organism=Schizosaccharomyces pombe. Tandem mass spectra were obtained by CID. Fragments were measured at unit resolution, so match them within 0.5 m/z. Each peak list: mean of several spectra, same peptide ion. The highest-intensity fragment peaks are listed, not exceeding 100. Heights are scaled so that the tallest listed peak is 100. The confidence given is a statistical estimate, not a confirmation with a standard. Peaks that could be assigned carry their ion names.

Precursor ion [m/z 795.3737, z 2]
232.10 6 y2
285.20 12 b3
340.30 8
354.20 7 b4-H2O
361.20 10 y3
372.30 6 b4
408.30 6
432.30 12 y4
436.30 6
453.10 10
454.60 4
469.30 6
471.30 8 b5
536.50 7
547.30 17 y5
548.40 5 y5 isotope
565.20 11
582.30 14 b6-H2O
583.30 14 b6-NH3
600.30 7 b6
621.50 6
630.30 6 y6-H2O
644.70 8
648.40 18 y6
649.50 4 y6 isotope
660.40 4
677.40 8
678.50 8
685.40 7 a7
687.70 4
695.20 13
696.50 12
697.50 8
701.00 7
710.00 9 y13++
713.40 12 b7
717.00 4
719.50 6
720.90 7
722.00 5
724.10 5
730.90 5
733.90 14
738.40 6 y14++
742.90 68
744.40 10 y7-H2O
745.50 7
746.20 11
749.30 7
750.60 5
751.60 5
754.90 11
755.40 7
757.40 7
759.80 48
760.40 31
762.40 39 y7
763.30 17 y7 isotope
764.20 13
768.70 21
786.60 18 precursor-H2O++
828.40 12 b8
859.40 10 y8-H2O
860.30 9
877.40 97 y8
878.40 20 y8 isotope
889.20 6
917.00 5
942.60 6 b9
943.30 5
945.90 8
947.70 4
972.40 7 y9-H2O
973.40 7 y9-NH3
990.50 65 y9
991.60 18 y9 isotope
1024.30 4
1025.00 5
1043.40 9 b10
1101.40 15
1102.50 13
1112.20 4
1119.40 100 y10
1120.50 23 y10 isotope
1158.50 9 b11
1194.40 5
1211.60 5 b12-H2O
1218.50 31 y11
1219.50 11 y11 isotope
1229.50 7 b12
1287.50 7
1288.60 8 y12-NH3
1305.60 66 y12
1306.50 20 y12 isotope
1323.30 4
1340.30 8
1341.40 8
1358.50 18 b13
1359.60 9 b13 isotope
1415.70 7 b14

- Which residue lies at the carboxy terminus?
  Arginine (R).

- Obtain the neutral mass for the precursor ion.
  1588.733 Da, which is the difference m/z − 1.00728 multiplied by 2.

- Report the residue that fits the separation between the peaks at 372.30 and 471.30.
  gap=99.00; residue=valine (V); residue mass=99.07

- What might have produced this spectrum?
  NGLSVEIDNTDAEGR [very strong]

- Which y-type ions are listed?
  y2, y3, y4, y5, y6, y7, y8, y9, y10, y11, y12, y13 and y14.

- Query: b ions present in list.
  b3, b4, b5, b6, b7, b8, b9, b10, b11, b12, b13 and b14.